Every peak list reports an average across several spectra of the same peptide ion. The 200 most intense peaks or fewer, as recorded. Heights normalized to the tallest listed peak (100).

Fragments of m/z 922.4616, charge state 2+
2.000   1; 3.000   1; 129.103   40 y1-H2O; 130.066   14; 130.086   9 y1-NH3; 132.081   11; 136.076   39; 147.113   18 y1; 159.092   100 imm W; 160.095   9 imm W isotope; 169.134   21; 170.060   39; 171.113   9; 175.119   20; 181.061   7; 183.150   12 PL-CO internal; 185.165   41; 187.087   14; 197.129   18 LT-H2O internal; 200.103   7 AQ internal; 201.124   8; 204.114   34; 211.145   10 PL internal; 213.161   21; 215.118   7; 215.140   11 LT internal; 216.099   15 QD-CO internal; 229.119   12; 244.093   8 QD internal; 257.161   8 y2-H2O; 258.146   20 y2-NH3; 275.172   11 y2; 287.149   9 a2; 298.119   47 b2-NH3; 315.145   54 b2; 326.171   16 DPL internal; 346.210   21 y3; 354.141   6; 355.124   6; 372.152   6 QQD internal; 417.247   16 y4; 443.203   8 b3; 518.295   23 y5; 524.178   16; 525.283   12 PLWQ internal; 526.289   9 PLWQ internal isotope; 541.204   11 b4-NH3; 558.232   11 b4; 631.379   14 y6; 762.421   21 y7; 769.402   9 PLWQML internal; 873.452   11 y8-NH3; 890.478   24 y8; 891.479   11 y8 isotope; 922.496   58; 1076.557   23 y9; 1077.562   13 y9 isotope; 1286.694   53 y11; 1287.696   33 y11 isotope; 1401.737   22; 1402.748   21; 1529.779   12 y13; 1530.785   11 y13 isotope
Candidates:
- WQQDPLWQMLTAAQK [secure, 99%]
Modifications: none
Backbone bonds with an ion: 12 of 14
Protein match: Fe(3+) dicitrate-binding periplasmic protein FecB (fecB, P15028)
Location: 246-260

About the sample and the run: Species sampled: Escherichia coli. Fragmentation by HCD.